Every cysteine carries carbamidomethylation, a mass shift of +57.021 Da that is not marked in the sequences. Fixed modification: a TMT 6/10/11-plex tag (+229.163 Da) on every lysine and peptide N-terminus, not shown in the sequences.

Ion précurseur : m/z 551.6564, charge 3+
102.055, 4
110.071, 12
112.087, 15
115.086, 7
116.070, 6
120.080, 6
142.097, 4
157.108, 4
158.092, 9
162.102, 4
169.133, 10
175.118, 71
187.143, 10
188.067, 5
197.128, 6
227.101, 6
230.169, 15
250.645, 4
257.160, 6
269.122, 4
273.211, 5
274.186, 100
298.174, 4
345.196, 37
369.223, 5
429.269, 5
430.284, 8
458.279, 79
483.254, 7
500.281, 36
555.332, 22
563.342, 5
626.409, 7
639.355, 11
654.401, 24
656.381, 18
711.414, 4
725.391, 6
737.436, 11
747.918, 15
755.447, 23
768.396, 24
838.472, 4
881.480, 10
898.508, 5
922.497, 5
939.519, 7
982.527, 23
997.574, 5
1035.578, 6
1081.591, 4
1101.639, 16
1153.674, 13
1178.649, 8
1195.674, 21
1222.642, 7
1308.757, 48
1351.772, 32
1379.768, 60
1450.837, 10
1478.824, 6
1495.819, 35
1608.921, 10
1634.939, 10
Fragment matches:
m/z 175.118: y1 +R
m/z 274.186: y2 +V
m/z 500.281: y4 +PE
m/z 250.645: y4(2+)
m/z 656.381: y5 +R
m/z 898.508: y7 +IE
m/z 1195.674: y10 +PVT
m/z 1308.757: y11 +L
m/z 345.196: b1 +D
m/z 458.279: b2 +L
m/z 555.332: b3 +P
m/z 654.401: b4 +V
m/z 755.447: b5 +T
m/z 997.574: b7 +IE
m/z 1153.674: b8 +R
m/z 1379.768: b10 +PE
m/z 1478.824: b11 +V
m/z 157.108: y1-H2O
m/z 158.092: y1-NH3
m/z 257.160: y2-NH3
m/z 483.254: y4-NH3
m/z 639.355: y5-NH3
m/z 768.396: y6-NH3
m/z 881.480: y7-NH3
m/z 982.527: y8-NH3
m/z 1081.591: y9-NH3
m/z 1178.649: y10-NH3
m/z 737.436: b5-H2O
m/z 430.284: a2
m/z 626.409: a4
m/z 1351.772: a10
m/z 1450.837: a11
m/z 169.133: PV-CO internal
m/z 197.128: PV internal
m/z 227.101: PE internal
m/z 298.174: PVT internal
m/z 102.055: imm(E)
m/z 112.087: imm(R-NH3)
m/z 230.169: whole tag
Peptide: DLPVTIERPEVR
Posterior probability: 99%
Modifications: only the fixed ones | Chemical formula: C70[13C]4H126N19[15N]O22 | Calculated monoisotopic mass: 1651.9460 Da | Precursor error: +0.8 ppm | Explained intensity: 80% | Backbone bonds with an ion: 9 of 11 | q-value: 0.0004 | Source protein: Ciliary microtubule inner protein 2A-C-like domain-containing protein (NEMVEDRAFT_v1g219959, A7SZG1) | Protein positions: 240-251 | Protein's organism: Nematostella vectensis | Measured neutral mass: 1651.947 Da | Order not fixed by the main ion series: I6-E7, P9-E10

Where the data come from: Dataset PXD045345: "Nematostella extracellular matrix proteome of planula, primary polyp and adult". Material from Nematostella vectensis was analysed. Sample conditions: material: decellularized mesoglea (extracellular matrix). Enzyme used for proteolysis: trypsin. Note that the instrument was Q Exactive.